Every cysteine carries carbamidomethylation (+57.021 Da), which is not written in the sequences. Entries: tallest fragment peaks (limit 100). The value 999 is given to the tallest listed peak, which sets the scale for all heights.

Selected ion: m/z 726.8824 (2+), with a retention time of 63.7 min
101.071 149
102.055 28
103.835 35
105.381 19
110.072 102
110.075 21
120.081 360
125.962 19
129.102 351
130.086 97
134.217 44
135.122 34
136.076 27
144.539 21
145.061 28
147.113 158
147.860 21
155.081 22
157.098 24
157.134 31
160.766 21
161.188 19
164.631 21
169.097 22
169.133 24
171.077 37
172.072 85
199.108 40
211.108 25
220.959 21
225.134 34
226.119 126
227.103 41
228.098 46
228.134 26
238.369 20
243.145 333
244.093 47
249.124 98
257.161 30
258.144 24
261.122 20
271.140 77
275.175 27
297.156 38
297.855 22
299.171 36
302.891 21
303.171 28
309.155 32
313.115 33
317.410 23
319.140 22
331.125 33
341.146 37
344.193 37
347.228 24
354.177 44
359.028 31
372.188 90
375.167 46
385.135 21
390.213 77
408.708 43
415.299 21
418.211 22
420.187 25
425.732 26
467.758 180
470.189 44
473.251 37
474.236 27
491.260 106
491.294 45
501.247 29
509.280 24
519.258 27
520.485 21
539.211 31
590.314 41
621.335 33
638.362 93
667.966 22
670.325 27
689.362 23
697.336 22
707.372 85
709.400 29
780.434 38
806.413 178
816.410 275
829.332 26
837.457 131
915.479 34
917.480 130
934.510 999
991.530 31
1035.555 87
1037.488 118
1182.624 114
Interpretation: GGGVFTPGAAFSRTK (99%)
Chemical formula: C65H101N19O19 | Explained intensity: 59% | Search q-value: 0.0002 | Source protein: Saccharopine dehydrogenase-like oxidoreductase (Sccpdh, Q8R127) | Residues: 395-409 | Observed mass: 1451.750 Da | Residues the ladder does not order: S12-T14
Explained peaks: 934.510 [y9], 120.081 [immonium F], 129.102 [y1-H2O], 243.145 [a4], 467.758 [y9^2], 147.113 [y1], 837.457 [y8], 917.480 [y9-NH3], 226.119 [internal PGA], 1182.624 [y11], 491.260 [a6], 249.124 [internal FT], 130.086 [y1-NH3], 638.362 [y5], 1035.555 [y10], 172.072 [b3], 390.213 [a5], 271.140 [b4], 491.294 [y4], 199.108 [internal TP], 780.434 [y7], 297.156 [internal PGAA], 621.335 [y5-NH3], 501.247 [b6-H2O], 709.400 [y6], 519.258 [b6], 157.098 [internal GV], 509.280 [y10-H2O^2], 689.362 [y14-H2O^2], 418.211 [b5], 155.081 [internal PG]

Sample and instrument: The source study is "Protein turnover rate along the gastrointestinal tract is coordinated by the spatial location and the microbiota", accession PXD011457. Taxon: Mus musculus. The sample: fraction: SAX fraction pH 11. The proteins were cleaved with trypsin. Note that fragmentation was by HCD.